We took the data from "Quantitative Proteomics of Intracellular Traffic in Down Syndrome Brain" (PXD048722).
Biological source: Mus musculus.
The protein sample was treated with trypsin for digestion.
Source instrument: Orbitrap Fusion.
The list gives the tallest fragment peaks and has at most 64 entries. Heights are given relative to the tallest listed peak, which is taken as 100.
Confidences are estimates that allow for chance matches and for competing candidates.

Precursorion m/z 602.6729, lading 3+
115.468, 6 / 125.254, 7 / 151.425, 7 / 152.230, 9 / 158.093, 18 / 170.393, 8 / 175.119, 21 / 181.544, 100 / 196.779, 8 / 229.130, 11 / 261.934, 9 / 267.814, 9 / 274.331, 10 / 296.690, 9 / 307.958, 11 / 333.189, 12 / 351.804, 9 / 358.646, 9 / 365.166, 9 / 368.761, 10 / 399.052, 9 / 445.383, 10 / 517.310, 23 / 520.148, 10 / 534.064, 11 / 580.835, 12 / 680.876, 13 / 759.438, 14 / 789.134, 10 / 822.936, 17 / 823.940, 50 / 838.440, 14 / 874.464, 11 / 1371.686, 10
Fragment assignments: 175.119 (y1+); 333.189 (y3+); 517.310 (y5+); 759.438 (y7+); 874.464 (y8+); 580.835 (b8++); 680.876 (b10++); 158.093 (y1-NH3+); 229.130 (y2-NH3+); 1371.686 (y13-NH3+)
Putative peptide: (tmtpro)-LAGTERDLEAISAR (99%)
Molecular formula: C70[13C]7H133N21[15N]2O26
Theoretical neutral mass: 1804.9968 Da
Mass error: +0.1 ppm
Matched intensity: 29%
Protein: Spectrin beta chain (Sptbn2, Q68FG2)
Organism: Mus musculus
Observed mass: 1804.997 Da